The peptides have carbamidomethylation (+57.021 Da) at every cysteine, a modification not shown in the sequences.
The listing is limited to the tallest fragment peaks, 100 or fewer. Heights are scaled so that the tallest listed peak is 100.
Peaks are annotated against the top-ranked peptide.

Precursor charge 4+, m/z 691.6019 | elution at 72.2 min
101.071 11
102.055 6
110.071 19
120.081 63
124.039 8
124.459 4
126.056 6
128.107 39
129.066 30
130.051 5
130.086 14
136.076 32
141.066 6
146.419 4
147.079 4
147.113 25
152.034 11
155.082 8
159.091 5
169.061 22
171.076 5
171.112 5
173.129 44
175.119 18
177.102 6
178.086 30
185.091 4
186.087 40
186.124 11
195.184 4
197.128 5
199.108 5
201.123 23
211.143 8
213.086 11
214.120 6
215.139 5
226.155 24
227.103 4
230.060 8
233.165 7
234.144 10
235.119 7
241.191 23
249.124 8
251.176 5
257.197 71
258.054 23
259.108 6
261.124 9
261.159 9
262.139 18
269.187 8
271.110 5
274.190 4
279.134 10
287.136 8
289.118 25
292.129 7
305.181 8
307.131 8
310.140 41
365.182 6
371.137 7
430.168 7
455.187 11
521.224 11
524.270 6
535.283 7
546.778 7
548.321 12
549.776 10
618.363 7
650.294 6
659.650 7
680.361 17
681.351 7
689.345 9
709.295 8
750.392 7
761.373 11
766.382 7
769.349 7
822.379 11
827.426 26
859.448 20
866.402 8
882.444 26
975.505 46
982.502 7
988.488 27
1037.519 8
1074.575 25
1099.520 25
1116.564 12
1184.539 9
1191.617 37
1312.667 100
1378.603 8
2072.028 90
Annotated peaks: imm(Q) (101.071); imm(E) (102.055); imm(H) (110.071); imm(F) (120.081); y1-NH3 (130.086); y1 (147.113); b2-NH3 (169.061); b2 (186.087); y2 (234.144); b3 (287.136); internal-SGF (292.129); y3 (305.181); internal-PPD (310.140); internal-PPDPK (535.283); y14-NH3 2+ (761.373); b15-NH3 2+ (766.382); y7 (769.349); y8 (882.444); y18 2+ (988.488); y12 (1312.667)
Peptide: GQTSGFLPPDPKPEPPHVIMAFDASK (high)
Modified residues: none; Theoretical neutral mass: 2762.3738 Da; Precursor mass error: +1.7 ppm; Cleavages seen: 9 of 25; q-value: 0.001; Order not shown by the fragments: G1-Q2, S4-P8, P9-E14, P15-V18, M20-D23

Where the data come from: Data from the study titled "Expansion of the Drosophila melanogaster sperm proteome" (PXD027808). The material is from Drosophila melanogaster. The sample: strain: w1118; material: sperm from seminal vesicles; time: 7 days old; medium: cornmeal medium. Enzymatic digestion was performed using trypsin. MS instrument: Q Exactive.